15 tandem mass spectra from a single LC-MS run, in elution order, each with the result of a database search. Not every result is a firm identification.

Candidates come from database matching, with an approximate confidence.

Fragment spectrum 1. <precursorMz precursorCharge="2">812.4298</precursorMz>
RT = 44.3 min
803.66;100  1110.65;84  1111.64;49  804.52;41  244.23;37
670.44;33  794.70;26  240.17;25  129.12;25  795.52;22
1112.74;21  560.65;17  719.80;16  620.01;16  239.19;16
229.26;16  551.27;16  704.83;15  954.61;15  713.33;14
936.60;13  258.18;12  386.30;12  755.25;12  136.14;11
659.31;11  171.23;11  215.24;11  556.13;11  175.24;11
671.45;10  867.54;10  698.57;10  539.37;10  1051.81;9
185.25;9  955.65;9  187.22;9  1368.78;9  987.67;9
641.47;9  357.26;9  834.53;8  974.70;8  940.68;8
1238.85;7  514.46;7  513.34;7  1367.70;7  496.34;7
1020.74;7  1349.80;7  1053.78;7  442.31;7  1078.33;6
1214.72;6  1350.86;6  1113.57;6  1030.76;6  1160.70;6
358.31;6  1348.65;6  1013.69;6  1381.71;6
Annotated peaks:
129.12	y1-H2O
229.26	a2
239.19	b2-H2O
240.17	b2-NH3
244.23	y2
357.26	y3
386.30	b3
496.34	b4-H2O
514.46	b4
556.13	y10++
620.01	y11++
670.44	y6
671.45	y6 iso1
803.66	p-H2O++
936.60	b8-H2O
954.61	b8
955.65	b8 iso1
1013.69	y9
1110.65	y10
1111.64	y10 iso1
1238.85	y11
1349.80	y12-H2O
1350.86	y12-H2O iso1
1367.70	y12
Putative IDs: {"(ac)-TIEKPVEDPSELPK": "80%"}

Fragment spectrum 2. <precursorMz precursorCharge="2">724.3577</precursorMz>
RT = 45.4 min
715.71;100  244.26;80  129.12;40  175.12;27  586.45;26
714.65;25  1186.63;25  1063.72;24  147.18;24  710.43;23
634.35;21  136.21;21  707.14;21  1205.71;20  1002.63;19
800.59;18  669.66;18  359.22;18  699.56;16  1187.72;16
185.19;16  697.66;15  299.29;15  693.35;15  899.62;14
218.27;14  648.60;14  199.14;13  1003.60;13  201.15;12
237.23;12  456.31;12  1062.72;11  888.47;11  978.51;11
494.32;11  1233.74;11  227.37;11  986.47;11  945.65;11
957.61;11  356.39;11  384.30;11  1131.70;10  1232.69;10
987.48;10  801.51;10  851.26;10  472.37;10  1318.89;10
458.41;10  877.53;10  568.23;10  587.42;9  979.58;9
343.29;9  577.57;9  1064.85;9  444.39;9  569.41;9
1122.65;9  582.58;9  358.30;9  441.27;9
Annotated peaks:
129.12	y1-H2O
147.18	y1
199.14	b2-NH3
244.26	y2
299.29	b3-H2O
359.22	y3
458.41	y4
586.45	y5
587.42	y5 iso1
699.56	y6
715.71	p-H2O++
800.59	y7
801.51	y7 iso1
1002.63	y8
1003.60	y8 iso1
1131.70	y9
1186.63	b10-H2O
1187.72	b10-H2O iso1
1232.69	y10
Putative IDs: {"QSTEW(ox)TIQVDPK": "70%"}

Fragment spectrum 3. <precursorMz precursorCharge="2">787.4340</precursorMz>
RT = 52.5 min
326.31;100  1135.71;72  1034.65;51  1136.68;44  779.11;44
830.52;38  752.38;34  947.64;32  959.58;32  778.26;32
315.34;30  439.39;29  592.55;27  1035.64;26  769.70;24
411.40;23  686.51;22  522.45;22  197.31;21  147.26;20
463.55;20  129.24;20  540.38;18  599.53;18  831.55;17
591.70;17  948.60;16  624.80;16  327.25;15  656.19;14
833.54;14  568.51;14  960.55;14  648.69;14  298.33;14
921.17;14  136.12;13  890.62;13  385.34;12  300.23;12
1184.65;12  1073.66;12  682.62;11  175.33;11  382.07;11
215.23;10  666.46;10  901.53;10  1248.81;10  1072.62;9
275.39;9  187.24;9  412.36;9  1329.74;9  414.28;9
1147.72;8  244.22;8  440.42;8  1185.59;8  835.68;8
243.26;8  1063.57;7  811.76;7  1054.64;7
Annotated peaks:
129.24	y1-H2O
147.26	y1
197.31	b2
275.39	y2
298.33	a3
326.31	b3
411.40	a4
439.39	b4
440.42	b4 iso1
522.45	b5-H2O
540.38	b5
568.51	y11++
599.53	y5
666.46	b7-H2O
686.51	y6
778.26	p-H2O++
833.54	y7
890.62	y8
947.64	y9
948.60	y9 iso1
1034.65	y10
1035.64	y10 iso1
1054.64	b11-H2O
1072.62	b11
1135.71	y11
1136.68	y11 iso1
1248.81	y12
Putative IDs: {"(+26)-IGEITSGGFSPNLKK": "85%"}
Bonds covered: 12 of 14

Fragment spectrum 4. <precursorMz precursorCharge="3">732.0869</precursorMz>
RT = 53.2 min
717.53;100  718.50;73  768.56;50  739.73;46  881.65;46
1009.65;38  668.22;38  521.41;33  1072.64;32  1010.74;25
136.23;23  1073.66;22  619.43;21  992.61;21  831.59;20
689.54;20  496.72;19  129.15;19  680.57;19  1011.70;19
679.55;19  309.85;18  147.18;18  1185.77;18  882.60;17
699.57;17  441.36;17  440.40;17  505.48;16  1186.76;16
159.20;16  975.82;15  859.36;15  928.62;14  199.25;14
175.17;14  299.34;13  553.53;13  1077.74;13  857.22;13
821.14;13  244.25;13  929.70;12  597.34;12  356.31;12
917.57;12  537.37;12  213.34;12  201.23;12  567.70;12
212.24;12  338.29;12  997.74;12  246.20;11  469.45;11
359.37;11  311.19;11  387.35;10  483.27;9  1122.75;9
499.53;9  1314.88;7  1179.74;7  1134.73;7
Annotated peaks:
129.15	y1-H2O
147.18	y1
246.20	y2
309.85	b6++
311.19	b3
359.37	b7++
440.40	y4
441.36	y8++
499.53	b10-H2O++
505.48	y9++
521.41	b5
553.53	y5 or y10-NH3++
689.54	a7
717.53	b7
739.73	y14++
768.56	y7
881.65	y8
882.60	y8 iso1
928.62	b9
992.61	y9-NH3
1009.65	y9
1010.74	y9 iso1
1072.64	b11
1073.66	b11 iso1
1122.75	y10
1179.74	y11
1185.77	b12
1186.76	b12 iso1
Putative IDs: {"(+26)-AGRPIPVPNSGIQISQLGHVK": "65%"}

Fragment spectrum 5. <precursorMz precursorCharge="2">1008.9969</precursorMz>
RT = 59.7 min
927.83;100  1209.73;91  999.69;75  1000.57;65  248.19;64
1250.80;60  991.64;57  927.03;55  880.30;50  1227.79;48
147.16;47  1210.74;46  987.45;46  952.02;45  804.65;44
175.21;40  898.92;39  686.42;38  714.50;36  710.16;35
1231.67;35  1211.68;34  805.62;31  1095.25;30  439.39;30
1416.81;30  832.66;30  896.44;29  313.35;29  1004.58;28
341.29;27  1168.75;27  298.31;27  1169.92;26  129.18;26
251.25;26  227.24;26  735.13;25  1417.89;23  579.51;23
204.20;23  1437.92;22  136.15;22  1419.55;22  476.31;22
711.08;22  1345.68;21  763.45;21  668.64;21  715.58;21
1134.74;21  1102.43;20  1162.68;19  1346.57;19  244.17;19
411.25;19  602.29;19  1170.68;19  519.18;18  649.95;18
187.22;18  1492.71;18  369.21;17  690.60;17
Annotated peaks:
175.21	y1
227.24	b2
298.31	b3
313.35	y3-H2O
411.25	b4
649.95	b11++
714.50	b12++
952.02	y16++
999.69	p-H2O++
1231.67	y10
1345.68	y11
1346.57	y11 iso1
1492.71	y12
Putative IDs: {"ILALLFNHC(cam)ESEEEGVR selected as M+1": "99%"}
Bonds covered: 10 of 16

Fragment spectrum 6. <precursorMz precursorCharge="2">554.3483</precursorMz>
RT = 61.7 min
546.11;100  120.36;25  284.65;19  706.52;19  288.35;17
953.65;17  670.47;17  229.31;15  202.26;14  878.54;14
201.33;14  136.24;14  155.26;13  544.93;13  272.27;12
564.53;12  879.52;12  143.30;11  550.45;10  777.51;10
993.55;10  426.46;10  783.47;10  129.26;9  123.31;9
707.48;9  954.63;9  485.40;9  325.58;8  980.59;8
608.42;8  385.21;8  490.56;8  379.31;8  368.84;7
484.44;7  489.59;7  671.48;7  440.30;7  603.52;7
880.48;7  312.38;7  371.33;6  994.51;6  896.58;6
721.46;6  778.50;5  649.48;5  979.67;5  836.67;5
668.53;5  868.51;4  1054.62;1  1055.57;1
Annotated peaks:
155.26	b1
272.27	y2
371.33	y3
484.44	y4
670.47	y6
671.48	y6 iso1
783.47	y7
836.67	b8
878.54	y8-H2O
896.58	y8
953.65	y9
954.63	y9 iso1
Putative IDs: {"(+26)-KGLLDAIVPR": "85%"}
Bonds covered: 7 of 9
Source protein: Acetyl-coenzyme A carboxylase carboxyl transferase subunit beta, chloroplastic (accD, P56765)

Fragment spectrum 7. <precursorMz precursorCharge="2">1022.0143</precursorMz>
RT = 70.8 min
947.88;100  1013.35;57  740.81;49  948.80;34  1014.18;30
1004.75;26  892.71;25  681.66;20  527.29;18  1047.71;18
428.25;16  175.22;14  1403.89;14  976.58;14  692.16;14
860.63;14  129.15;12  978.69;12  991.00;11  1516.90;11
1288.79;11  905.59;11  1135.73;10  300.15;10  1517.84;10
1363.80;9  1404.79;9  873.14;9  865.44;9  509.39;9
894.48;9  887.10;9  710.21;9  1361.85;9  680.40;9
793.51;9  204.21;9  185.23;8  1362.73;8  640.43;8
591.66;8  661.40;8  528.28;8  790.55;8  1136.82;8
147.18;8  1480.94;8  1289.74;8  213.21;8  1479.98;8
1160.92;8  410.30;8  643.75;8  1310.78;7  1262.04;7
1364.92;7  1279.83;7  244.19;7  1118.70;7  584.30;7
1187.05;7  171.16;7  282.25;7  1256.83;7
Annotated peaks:
129.15	y1-H2O
147.18	y1
282.25	b2-H2O
300.15	b2
410.30	b3-H2O
428.25	b3
509.39	b4-H2O
527.29	b4
528.28	b4 iso1
640.43	b5
790.55	y7
865.44	b7-H2O
905.59	y8
976.58	y9
978.69	b8-H2O
1013.35	p-H2O++
1047.71	y10
1288.79	y12
1289.74	y12 iso1
1403.89	y13
1404.79	y13 iso1
1516.90	y14
1517.84	y14 iso1
Putative IDs: {"(ac)-EQQVIDQLAADSEDLKAK": "75%"}

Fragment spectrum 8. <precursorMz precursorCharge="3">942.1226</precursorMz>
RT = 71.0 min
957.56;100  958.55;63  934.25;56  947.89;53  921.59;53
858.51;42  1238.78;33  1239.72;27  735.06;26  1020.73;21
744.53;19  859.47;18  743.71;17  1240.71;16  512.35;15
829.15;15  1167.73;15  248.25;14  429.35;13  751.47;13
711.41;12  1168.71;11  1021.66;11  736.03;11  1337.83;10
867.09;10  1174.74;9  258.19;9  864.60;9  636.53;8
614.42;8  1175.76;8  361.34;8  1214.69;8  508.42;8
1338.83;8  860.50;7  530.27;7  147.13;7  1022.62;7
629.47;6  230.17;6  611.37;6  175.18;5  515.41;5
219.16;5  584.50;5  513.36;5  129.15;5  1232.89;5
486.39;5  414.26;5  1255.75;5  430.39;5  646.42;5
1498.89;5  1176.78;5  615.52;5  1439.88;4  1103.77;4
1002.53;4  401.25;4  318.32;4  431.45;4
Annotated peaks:
147.13	y1
230.17	y2-H2O
248.25	y2
258.19	b4++
361.34	y3
414.26	b3
508.42	y4
515.41	b4
584.50	y10++
614.42	b5
615.52	b5 iso1
636.53	y5
744.53	b13++
751.47	y6
858.51	b7
859.47	b7 iso1
864.60	y7
921.59	y8
934.25	y17++
957.56	b8
958.55	b8 iso1
1020.73	y9
1021.66	y9 iso1
1167.73	y10
1168.71	y10 iso1
1214.69	b10
1232.89	b22++
1238.78	y11
1239.72	y11 iso1
1337.83	y12
1338.83	y12 iso1
Putative IDs: {"RQETVEDVPC(cam)GN(deam)TVAM(ox)VGLDQFITK": "90%"}
Bonds covered: 18 of 24
Source protein: Elongation factor 2 (LOS1, Q9ASR1)

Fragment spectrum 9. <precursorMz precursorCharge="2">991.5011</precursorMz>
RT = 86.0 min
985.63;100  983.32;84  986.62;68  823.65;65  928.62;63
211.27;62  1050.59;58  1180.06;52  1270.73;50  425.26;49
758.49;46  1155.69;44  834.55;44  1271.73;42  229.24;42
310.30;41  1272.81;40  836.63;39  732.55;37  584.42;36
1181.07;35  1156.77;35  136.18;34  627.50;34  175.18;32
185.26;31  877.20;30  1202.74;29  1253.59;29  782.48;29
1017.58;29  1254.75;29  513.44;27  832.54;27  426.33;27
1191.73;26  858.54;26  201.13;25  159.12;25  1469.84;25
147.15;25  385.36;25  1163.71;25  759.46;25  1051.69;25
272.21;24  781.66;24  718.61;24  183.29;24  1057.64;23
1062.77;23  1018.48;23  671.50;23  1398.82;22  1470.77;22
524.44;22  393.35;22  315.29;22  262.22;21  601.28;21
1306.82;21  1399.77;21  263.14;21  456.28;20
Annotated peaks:
136.18	imm Y
147.15	y1
201.13	a2
211.27	b2-H2O
229.24	b2
262.22	y2
310.30	b3-H2O
385.36	b4
425.26	y3
513.44	b5
524.44	y4
584.42	b6
671.50	y5
758.49	y6
759.46	y6 iso1
928.62	y8
985.63	y9
986.62	y9 iso1
1155.69	y11
1156.77	y11 iso1
1270.73	y12
1271.73	y12 iso1
1398.82	y13
1399.77	y13 iso1
1469.84	y14
1470.77	y14 iso1
Putative IDs: {"(ac)-VSVGQAQDGIGAVSFVYDK": "85%"}
Bonds covered: 14 of 18

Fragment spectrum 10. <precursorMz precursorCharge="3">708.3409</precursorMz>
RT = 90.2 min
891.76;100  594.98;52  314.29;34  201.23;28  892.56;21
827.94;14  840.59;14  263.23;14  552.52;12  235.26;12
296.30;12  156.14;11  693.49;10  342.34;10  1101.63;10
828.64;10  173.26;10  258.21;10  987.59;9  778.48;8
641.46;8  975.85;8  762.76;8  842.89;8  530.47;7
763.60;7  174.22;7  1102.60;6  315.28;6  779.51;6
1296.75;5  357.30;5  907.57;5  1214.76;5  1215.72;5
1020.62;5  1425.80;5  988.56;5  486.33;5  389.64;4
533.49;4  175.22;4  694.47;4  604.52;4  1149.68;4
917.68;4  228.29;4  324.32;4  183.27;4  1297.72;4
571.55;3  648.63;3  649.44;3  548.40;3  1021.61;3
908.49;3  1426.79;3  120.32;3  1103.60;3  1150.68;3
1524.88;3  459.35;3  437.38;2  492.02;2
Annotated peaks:
120.32	imm F
201.23	a1
314.29	a2
324.32	b2-H2O
342.34	b2
437.38	y3
552.52	b8++
594.98	y14+++
641.46	y5
778.48	y6
842.89	y13++
891.76	y14++
907.57	y7
908.49	y7 iso1
1020.62	y8
1021.61	y8 iso1
1149.68	y9
1150.68	y9 iso1
1296.75	y10
1297.72	y10 iso1
1425.80	y11
1426.79	y11 iso1
1524.88	y12
Putative IDs: {"(ac)-WIPC(cam)VEFELEHGFVYR": "85%"}
Bonds covered: 11 of 15

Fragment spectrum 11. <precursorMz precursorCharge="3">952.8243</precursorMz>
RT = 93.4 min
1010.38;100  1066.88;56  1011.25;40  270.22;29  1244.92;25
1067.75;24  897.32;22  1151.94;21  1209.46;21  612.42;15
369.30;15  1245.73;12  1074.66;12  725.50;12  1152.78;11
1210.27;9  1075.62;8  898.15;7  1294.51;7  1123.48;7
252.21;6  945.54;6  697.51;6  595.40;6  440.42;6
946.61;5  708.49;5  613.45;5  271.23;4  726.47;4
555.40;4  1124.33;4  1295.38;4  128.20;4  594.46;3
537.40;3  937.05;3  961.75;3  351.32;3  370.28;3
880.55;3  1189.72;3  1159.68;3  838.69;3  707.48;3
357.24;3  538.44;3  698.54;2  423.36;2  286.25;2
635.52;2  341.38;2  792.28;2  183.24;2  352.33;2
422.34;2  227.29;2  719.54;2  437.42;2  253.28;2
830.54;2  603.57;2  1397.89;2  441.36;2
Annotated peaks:
128.20	a1
252.21	b2-H2O
270.22	b2
341.38	a3
351.32	b3-H2O
369.30	b3
370.28	b3 iso1
423.36	b4-NH3
440.42	b4
441.36	b4 iso1
537.40	b5-H2O
555.40	b5
594.46	b6-H2O
612.42	b6
613.45	b6 iso1
697.51	a7
707.48	b7-H2O
708.49	b7-NH3
725.50	b7
726.47	b7 iso1
838.69	b8
897.32	y17++
961.75	y18++
1010.38	y19++
1066.88	y20++
1074.66	y9
1075.62	y9 iso1
1123.48	y21++
1151.94	y22++
1189.72	y10
1209.46	y23++
1244.92	y24++
1294.51	y25++
Putative IDs: {"(ac)-LNVADGIIPEPLGGAHADPSWTSQQIK": "65%"}

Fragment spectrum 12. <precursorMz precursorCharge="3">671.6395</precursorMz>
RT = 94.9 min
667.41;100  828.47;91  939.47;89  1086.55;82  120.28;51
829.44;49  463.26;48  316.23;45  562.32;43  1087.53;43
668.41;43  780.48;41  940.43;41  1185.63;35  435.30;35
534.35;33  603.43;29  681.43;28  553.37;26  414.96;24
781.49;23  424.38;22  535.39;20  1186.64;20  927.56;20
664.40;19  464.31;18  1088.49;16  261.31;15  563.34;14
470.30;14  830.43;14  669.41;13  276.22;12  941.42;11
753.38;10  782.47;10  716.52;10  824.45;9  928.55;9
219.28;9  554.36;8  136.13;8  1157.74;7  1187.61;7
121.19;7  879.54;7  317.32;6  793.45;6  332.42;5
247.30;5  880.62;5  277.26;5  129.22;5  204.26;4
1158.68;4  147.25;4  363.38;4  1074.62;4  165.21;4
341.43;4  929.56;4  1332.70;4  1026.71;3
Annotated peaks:
120.28	imm F
129.22	y1-H2O
136.13	imm Y
147.25	y1
204.26	y2
261.31	y3
341.43	y6++
414.96	y7++
424.38	y4
470.30	b7++
553.37	y5
554.36	y5 iso1
562.32	a4
664.40	y6-NH3
681.43	y6
753.38	b5
824.45	b6
828.47	y7
829.44	y7 iso1
927.56	y8
939.47	b7
940.43	b7 iso1
1074.62	y9
1086.55	b8
1087.53	b8 iso1
1185.63	b9
1186.64	b9 iso1
1332.70	b10
Putative IDs: {"(ac)-DFREYADFVFQEYGGK": "55%"}

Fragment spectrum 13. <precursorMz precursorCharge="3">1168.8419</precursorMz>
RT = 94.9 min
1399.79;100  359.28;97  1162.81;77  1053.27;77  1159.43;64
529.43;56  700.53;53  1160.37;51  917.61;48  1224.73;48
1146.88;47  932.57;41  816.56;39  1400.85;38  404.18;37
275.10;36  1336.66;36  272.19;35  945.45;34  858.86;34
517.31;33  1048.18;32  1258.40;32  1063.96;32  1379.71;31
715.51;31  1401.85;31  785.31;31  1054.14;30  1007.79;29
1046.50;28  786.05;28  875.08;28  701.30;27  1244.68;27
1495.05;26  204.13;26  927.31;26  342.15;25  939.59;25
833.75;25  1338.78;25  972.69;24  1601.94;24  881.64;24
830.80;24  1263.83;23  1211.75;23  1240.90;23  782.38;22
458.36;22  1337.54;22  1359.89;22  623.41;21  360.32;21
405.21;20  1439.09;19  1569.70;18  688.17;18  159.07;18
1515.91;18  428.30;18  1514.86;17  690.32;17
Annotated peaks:
159.07	imm W
272.19	y2
275.10	b2
342.15	y3-NH3
359.28	y3
360.32	y3 iso1
404.18	b3
458.36	y4
517.31	b4
529.43	y5
700.53	y12++
715.51	y6
785.31	b13++
816.56	y7
858.86	b14++
945.45	y8
1053.27	b17++
1162.81	p-H2O+++
1399.79	y12
1400.85	y12 iso1
1514.86	y13 or b25-H2O++
1569.70	b13
1601.94	y14
Putative IDs: {"NC(cam)EIPHEGPFC(cam)DLM(ox)WSDPEDIETWAVSPR selected as M+1": "80%", "NC(cam)EIPHEGPFC(cam)DLMW(ox)SDPEDIETWAVSPR selected as M+1": "15%"}
Same sequence; the site is what is uncertain.

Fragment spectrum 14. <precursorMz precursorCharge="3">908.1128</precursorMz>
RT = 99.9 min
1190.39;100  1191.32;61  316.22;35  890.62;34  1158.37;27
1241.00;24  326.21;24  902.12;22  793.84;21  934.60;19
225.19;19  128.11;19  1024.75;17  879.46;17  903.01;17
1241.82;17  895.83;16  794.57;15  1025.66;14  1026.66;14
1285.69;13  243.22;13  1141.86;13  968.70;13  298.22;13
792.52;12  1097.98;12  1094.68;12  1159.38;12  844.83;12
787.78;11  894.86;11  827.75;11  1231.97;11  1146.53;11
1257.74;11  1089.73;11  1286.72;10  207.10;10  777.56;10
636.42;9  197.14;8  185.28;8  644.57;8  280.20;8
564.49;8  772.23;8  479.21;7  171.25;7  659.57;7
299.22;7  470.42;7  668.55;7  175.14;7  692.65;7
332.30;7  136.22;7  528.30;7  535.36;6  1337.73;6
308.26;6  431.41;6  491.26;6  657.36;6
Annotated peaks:
128.11	a1
175.14	y1
225.19	b2-H2O
243.22	b2
316.22	a3
326.21	b3-H2O
528.30	b5
535.36	y4
564.49	y10++
636.42	y5
657.36	b6-H2O
792.52	y7
793.84	y22+++
827.75	y23+++
879.46	y8
1024.75	y19++
1094.68	b21++
1097.98	y20++
1141.86	y21++
1190.39	y22++
1241.00	y23++
1285.69	y12
1286.72	y12 iso1
Putative IDs: {"(ac)-LSTPSFGDLNHLISATM(ox)SGVTC(cam)SLR": "85%"}
Bonds covered: 12 of 24

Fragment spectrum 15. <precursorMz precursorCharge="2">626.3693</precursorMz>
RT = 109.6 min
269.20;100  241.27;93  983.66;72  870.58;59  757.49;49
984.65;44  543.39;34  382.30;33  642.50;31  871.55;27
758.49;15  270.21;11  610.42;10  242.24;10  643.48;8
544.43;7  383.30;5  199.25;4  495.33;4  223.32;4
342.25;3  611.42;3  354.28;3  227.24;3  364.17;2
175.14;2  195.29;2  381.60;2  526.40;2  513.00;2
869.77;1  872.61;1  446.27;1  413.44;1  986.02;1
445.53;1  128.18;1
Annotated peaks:
128.18	a1
175.14	y1
241.27	a2
269.20	b2
354.28	a3
364.17	b3-H2O
382.30	b3
383.30	b3 iso1
495.33	b4
526.40	y5-NH3
543.39	y5
544.43	y5 iso1
610.42	b5
611.42	b5 iso1
642.50	y6
643.48	y6 iso1
757.49	y7
758.49	y7 iso1
870.58	y8
871.55	y8 iso1
983.66	y9
984.65	y9 iso1
Putative IDs: {"(+26)-EIIIDVPLASR": "85%"}
Bonds covered: 6 of 10

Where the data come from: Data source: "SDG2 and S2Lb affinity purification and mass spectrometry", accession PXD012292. The analysed material came from Arabidopsis thaliana. Sample details: material: seedlings; time: 10 days old. enzyme=trypsin. The instrument in this experiment was Orbitrap Fusion. Fragment tolerance: 0.5 m/z.